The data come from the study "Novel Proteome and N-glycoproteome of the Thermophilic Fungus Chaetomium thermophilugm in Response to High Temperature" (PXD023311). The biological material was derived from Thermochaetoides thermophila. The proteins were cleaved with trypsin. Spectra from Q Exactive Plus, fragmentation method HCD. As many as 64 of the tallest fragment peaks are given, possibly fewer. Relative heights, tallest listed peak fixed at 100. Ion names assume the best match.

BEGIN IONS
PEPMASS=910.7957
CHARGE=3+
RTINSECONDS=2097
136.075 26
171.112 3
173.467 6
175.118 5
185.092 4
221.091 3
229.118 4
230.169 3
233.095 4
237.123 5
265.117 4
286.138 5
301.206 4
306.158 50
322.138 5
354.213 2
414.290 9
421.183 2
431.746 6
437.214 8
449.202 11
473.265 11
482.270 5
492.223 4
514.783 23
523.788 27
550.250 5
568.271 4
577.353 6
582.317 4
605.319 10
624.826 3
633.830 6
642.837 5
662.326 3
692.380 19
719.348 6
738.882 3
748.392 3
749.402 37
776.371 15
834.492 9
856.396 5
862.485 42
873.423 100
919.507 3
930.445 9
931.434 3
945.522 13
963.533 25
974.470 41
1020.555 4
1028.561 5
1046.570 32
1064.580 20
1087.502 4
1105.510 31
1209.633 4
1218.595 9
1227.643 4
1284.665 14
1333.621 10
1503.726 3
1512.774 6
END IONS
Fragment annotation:
- imm. Y, 136.075
- internal GL, 171.112
- y1, 175.118
- internal YG, 221.091
- internal LD, 229.118
- cleaved tag, 230.169
- internal MT, 233.095
- internal TY-CO, 237.123
- internal TY, 265.117
- internal DGL, 286.138
- b1, 301.206
- y2, 306.158
- internal TYG, 322.138
- b2, 414.290
- y3, 421.183
- y9++, 437.214
- internal IYDG, 449.202
- y4, 492.223
- b3, 577.353
- y6, 662.326
- b4, 692.380
- y7, 719.348
- b5, 749.402
- y8, 776.371
- a6, 834.492
- y9-NH3, 856.396
- b6, 862.485
- y9, 873.423
- b7-H2O, 945.522
- b7, 963.533
- y10, 974.470
- b8-H2O, 1046.570
- b8, 1064.580
- y11-H2O, 1087.502
- y11, 1105.510
- b9-H2O, 1209.633
- y12, 1218.595
- b9, 1227.643
- b10, 1284.665
- y13, 1333.621
- y15, 1503.726
- b12, 1512.774
Best candidate: [TMT6plex]-AIYDGLTTYGLDLMTPGGGIADMR 0.99
Mods: a TMT 6/10/11-plex tag on the N-terminus
Calculated mass: 2729.3607 Da
Matched intensity: 80%
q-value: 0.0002
Source protein: T-complex protein 1 subunit beta (CTHT_0000220, G0RXS5)
Location: 465-488
Organism: Chaetomium thermophilum